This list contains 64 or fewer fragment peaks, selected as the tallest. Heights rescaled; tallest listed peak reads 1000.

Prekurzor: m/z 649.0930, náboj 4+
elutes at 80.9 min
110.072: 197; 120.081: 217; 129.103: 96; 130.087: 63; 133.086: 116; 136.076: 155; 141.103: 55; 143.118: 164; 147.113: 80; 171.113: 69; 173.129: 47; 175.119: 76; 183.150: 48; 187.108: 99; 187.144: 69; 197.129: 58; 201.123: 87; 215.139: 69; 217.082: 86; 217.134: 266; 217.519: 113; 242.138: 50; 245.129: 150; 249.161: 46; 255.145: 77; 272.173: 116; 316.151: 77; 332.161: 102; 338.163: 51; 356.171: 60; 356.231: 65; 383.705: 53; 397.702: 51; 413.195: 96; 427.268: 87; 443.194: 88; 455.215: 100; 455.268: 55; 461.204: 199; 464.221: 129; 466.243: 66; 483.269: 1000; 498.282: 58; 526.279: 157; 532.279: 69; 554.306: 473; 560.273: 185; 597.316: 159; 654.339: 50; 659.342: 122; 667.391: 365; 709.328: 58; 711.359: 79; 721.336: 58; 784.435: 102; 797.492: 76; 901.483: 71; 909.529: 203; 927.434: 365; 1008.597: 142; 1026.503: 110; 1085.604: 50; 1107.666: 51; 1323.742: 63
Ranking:
* AFHGLAGGTDVPFSEVVK(gg)LAPNPR (0.99)
Modified residues: a diglycine remnant of ubiquitin on K18 | Error: -0.8 ppm | Matched intensity: 79% | Taxon: Homo sapiens | Neutral mass: 2592.343 Da | Order not shown by the fragments: A1-H3, T9-D10, P12-F13, S14-E15, P21-N22
Peaks accounted for:
175.119: y1
272.173: y2
483.269: y4
242.138: y4++
554.306: y5
667.391: y6
909.529: y7
455.268: y7++
1008.597: y8
1107.666: y9
1323.742: y11
784.435: y13++
356.171: b3
413.195: b4
526.279: b5
597.316: b6
654.339: b7
711.359: b8
927.434: b10
464.221: b10++
1026.503: b11
255.145: y2-NH3
466.243: y4-NH3
338.163: b3-H2O
397.702: b9-H2O++
455.215: b10-H2O++
498.282: a5
143.118: internal GL-CO
171.113: internal GL
197.129: internal VP
217.082: internal TD
217.134: internal PF-CO
245.129: internal PF
316.151: internal TDV
332.161: internal PFS
356.231: internal K(gg)L
427.268: internal K(gg)LA
461.204: internal PFSE
560.273: internal PFSEV
659.342: internal PFSEVV
110.072: H immonium
120.081: F immonium

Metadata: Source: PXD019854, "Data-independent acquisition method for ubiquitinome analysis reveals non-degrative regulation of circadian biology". The sample comes from Homo sapiens. The enzyme used for digestion was trypsin. MS/MS on Q Exactive, fragmentation by HCD.